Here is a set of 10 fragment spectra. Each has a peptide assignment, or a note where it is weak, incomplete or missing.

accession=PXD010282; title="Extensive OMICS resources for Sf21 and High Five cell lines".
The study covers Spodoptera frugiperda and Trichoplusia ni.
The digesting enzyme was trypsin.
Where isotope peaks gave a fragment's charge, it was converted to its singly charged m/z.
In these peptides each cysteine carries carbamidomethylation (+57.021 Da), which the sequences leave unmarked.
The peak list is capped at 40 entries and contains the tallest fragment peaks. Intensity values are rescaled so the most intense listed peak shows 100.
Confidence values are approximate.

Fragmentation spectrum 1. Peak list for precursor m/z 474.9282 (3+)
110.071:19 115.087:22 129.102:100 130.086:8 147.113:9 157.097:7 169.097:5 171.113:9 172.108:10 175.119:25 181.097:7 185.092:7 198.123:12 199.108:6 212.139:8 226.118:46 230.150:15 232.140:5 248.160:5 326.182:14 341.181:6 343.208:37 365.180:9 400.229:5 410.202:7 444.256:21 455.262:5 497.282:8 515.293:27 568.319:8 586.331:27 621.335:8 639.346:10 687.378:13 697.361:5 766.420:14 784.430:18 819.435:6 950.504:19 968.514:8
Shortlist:
1. TKPQPSPTAATPAR (very strong)
Elemental formula: C61H103N19O20; Share of listed intensity explained: 69%
Peak labels: 175.119: y1, 343.208: y3, 172.108: y3++, 444.256: y4, 515.293: y5, 586.331: y6, 687.378: y7, 784.430: y8, 968.514: y10, 230.150: b2, 455.262: b4, 639.346: b6, 326.182: y3-NH3, 497.282: y5-H2O, 568.319: y6-H2O, 766.420: y8-H2O, 950.504: y10-H2O, 212.139: b2-H2O, 621.335: b6-H2O, 819.435: b8-H2O, 157.097: int(PS-CO), 169.097: int(PA), 171.113: int(PT-CO), 181.097: int(PT-H2O), 185.092: int(PS), 198.123: int(PQ-CO), 199.108: int(PT), 226.118: int(PQ), 341.181: int(PTAA), 410.202: int(PQPS)

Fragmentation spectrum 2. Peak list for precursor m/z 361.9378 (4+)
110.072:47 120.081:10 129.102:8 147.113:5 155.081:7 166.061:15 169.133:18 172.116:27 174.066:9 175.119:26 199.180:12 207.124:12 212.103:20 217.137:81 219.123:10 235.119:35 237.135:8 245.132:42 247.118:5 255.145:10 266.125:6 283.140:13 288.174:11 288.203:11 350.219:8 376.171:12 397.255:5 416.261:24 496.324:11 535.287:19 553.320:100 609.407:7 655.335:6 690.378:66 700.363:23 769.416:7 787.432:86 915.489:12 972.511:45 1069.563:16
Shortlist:
1. MIMPGGAPHHQLR (very strong)
Elemental formula: C62H101N21O15S2; Share of listed intensity explained: 76%; Source protein: Cleavage and polyadenylation specificity factor subunit 6 (LOC118270908, A0A9R0D6X3)
Peak labels: 175.119: y1, 288.203: y2, 416.261: y3, 553.320: y4, 690.378: y5, 787.432: y6, 915.489: y8, 972.511: y9, 1069.563: y10, 535.287: y10++, 245.132: b2, 376.171: b3, 217.137: a2, 155.081: int(PG), 207.124: int(PH-CO), 212.103: int(PGG), 235.119: int(PH), 266.125: int(HQ), 283.140: int(PGGA), 110.072: imm. H

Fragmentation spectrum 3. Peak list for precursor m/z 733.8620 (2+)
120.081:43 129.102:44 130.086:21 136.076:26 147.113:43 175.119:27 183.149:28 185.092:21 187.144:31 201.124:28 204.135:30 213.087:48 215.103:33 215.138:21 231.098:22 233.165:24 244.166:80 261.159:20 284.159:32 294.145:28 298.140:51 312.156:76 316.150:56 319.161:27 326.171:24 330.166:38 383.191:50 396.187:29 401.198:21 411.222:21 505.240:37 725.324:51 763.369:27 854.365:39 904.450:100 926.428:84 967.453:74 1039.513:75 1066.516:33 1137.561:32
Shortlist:
1. ETVAVLEGYWDGK (very strong)
Elemental formula: C67H99N15O22; Share of listed intensity explained: 45%
Peak labels: 147.113: y1, 204.135: y2, 319.161: y3, 505.240: y4, 725.324: y6, 854.365: y7, 967.453: y8, 1066.516: y9, 1137.561: y10, 231.098: b2, 330.166: b3, 129.102: y1-H2O, 130.086: y1-NH3, 213.087: b2-H2O, 312.156: b3-H2O, 383.191: b4-H2O, 201.124: int(TV), 136.076: imm. Y

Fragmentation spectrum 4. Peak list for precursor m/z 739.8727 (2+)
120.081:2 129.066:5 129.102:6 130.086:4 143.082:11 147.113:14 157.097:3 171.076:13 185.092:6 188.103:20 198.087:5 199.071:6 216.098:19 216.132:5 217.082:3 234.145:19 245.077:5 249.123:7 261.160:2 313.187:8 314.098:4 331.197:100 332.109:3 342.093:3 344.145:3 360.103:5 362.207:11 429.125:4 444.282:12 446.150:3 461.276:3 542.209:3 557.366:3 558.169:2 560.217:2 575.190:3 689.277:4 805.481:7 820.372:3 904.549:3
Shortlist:
1. NTDDEVTFLIPSK (very strong)
Elemental formula: C65H103N15O24; Share of listed intensity explained: 88%
Peak labels: 147.113: y1, 234.145: y2, 331.197: y3, 444.282: y4, 557.366: y5, 805.481: y7, 904.549: y8, 216.098: b2, 446.150: b4, 575.190: b5, 129.102: y1-H2O, 130.086: y1-NH3, 216.132: y2-H2O, 313.187: y3-H2O, 198.087: b2-H2O, 199.071: b2-NH3, 314.098: b3-NH3, 429.125: b4-NH3, 558.169: b5-NH3, 188.103: a2, 157.097: int(PS-CO), 185.092: int(PS), 217.082: int(TD), 245.077: int(DE), 249.123: int(TF), 261.160: int(FL), 332.109: int(TDD), 342.093: int(DDE-H2O), 344.145: int(DEV), 360.103: int(DDE), 362.207: int(TFL), 461.276: int(VTFL), 120.081: imm. F

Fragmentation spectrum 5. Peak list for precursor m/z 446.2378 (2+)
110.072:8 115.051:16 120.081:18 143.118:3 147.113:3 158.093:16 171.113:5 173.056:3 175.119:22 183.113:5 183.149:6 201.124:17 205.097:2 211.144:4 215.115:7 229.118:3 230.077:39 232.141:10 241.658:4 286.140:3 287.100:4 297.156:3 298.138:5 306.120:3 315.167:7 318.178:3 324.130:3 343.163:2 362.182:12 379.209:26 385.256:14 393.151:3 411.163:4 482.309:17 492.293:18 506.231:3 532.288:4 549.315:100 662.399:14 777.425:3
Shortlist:
1. GGDLGLFGR (very strong)
Elemental formula: C39H62N12O12; Share of listed intensity explained: 79%
Peak labels: 175.119: y1, 232.141: y2, 379.209: y3, 492.293: y4, 549.315: y5, 662.399: y6, 777.425: y7, 115.051: b2, 230.077: b3, 343.163: b4, 158.093: y1-NH3, 215.115: y2-NH3, 362.182: y3-NH3, 532.288: y5-NH3, 315.167: a4, 143.118: int(LG-CO), 171.113: int(LG), 173.056: int(GD), 201.124: int(DL-CO), 205.097: int(FG), 229.118: int(DL), 286.140: int(GDL), 120.081: imm. F

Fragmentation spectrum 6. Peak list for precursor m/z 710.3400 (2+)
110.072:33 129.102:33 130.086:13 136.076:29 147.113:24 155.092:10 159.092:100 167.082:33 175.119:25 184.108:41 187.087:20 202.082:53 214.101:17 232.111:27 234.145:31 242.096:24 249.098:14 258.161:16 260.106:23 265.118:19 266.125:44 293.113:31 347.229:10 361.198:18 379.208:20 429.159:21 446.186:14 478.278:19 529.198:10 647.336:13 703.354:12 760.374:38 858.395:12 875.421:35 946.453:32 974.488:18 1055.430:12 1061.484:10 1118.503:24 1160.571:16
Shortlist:
1. QMWVNNGNEISK (very strong)
Elemental formula: C60H94N18O20S; Share of listed intensity explained: 43%
Peak labels: 147.113: y1, 234.145: y2, 347.229: y3, 647.336: y6, 875.421: y8, 974.488: y9, 1160.571: y10, 260.106: b2, 446.186: b3, 129.102: y1-H2O, 130.086: y1-NH3, 858.395: y8-NH3, 242.096: b2-H2O, 429.159: b3-NH3, 1055.430: b9-H2O, 232.111: a2, 159.092: imm. W

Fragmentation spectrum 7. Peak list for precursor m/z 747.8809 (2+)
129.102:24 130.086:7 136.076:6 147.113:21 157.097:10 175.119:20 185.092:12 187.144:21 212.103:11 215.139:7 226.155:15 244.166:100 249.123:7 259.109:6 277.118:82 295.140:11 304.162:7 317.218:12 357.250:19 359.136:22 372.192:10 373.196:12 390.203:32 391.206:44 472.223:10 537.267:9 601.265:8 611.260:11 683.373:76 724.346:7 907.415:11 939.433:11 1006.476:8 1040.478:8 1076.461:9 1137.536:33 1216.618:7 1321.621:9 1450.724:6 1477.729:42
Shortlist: no peptide assigned

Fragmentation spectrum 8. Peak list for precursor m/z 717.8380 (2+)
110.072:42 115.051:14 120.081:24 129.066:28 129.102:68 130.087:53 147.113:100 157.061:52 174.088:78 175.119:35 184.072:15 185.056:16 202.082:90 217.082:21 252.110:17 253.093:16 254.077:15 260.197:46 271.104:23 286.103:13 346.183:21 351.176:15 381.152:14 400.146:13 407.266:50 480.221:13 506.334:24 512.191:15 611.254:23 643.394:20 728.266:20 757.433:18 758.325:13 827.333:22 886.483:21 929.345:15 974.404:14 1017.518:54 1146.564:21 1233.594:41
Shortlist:
1. NSSEMENHVFLK (very strong)
Elemental formula: C61H95N17O21S; Share of listed intensity explained: 76%
Peak labels: 147.113: y1, 260.197: y2, 407.266: y3, 506.334: y4, 643.394: y5, 757.433: y6, 886.483: y7, 1017.518: y8, 1146.564: y9, 1233.594: y10, 202.082: b2, 929.345: b8, 129.102: y1-H2O, 130.087: y1-NH3, 184.072: b2-H2O, 185.056: b2-NH3, 271.104: b3-H2O, 400.146: b4-H2O, 174.088: a2, 217.082: int(SE), 252.110: int(NH), 351.176: int(NHV), 381.152: int(ENH), 480.221: int(ENHV), 512.191: int(MENH), 110.072: imm. H, 120.081: imm. F

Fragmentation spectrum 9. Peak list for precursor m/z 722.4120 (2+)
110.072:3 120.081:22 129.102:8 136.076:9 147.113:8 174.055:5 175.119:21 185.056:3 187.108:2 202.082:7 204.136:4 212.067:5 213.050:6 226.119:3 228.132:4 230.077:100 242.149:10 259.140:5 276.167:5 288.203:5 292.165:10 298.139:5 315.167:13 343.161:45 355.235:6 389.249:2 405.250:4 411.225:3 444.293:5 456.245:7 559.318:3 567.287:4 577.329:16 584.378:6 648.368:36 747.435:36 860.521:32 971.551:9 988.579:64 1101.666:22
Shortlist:
1. DNIIQLVASTLTR (very strong)
Elemental formula: C62H110N18O21; Share of listed intensity explained: 81%
Peak labels: 175.119: y1, 276.167: y2, 389.249: y3, 577.329: y5, 648.368: y6, 747.435: y7, 860.521: y8, 988.579: y9, 1101.666: y10, 230.077: b2, 343.161: b3, 456.245: b4, 259.140: y2-NH3, 559.318: y5-H2O, 971.551: y9-NH3, 212.067: b2-H2O, 213.050: b2-NH3, 202.082: a2, 315.167: a3, 228.132: int(NI), 242.149: int(IQ), 355.235: int(IIQ)

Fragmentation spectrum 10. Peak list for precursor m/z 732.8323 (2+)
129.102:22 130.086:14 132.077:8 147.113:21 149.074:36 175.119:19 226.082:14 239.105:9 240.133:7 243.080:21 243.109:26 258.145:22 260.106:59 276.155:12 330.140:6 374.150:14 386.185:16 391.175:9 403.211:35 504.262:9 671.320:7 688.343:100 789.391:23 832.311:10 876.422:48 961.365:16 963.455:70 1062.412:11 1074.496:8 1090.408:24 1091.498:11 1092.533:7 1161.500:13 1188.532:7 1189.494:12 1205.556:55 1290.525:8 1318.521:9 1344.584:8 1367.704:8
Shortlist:
1. MQNQSSTPSTPMR (very strong)
Elemental formula: C57H97N19O22S2; Share of listed intensity explained: 63%
Peak labels: 175.119: y1, 403.211: y3, 504.262: y4, 688.343: y6, 789.391: y7, 876.422: y8, 963.455: y9, 1205.556: y11, 260.106: b2, 374.150: b3, 386.185: y3-NH3, 671.320: y6-NH3, 1074.496: y10-NH3, 1188.532: y11-NH3, 243.080: b2-NH3, 243.109: int(QN), 330.140: int(NQS)